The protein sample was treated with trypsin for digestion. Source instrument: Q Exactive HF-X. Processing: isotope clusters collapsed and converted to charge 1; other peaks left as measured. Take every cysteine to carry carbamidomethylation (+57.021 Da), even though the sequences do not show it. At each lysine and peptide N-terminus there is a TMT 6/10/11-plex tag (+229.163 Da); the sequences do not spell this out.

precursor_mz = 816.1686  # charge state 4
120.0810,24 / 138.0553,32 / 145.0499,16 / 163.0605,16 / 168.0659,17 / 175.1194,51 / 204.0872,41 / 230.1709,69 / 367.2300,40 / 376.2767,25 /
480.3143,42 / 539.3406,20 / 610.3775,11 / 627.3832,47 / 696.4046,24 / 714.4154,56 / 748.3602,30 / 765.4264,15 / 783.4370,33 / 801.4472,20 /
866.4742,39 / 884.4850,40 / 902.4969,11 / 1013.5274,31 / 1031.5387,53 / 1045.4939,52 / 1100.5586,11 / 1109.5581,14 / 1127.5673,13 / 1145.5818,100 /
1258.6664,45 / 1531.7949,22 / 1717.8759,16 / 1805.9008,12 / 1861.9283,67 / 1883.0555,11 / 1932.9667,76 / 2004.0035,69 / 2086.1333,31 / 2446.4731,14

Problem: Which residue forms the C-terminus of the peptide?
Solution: R (arginine).

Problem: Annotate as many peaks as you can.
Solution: {"175.12": "y1 +R", "748.36": "y8", "1045.49": "y11 +PAE", "1531.79": "y13 +KE", "1717.88": "y14 +W", "1861.93": "y16 +GS", "1932.97": "y17 +A", "2004.00": "y18 +A", "367.23": "b1 +H", "480.31": "b2 +L", "627.38": "b3 +F", "714.42": "b4 +S", "801.45": "b5 +S", "902.50": "b6 +T", "1031.54": "b7 +E", "1145.58": "b8 +N", "1258.67": "b9 +L", "696.40": "b4-H2O", "783.44": "b5-H2O", "884.49": "b6-H2O", "1013.53": "b7-H2O", "1127.57": "b8-H2O", "120.08": "imm(F)", "230.17": "intact tag"}

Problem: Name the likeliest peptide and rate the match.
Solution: HLFSSTENLAAGSWKEPAEGGGLSSDR
Assignment confidence: very strong, 99%

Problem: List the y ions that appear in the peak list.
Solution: y1, y8, y11, y13, y14, y16, y17 and y18.

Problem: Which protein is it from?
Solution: Rab11 family-interacting protein 1 (RAB11FIP1, Q6WKZ4), residues 353 to 379.

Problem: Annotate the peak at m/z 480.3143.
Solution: You are looking at b2 at m/z 480.3143, which corresponds to the first 2 residues (HL), charge 1+.

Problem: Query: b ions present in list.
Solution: b1, b2, b3, b4, b5, b6, b7, b8 and b9.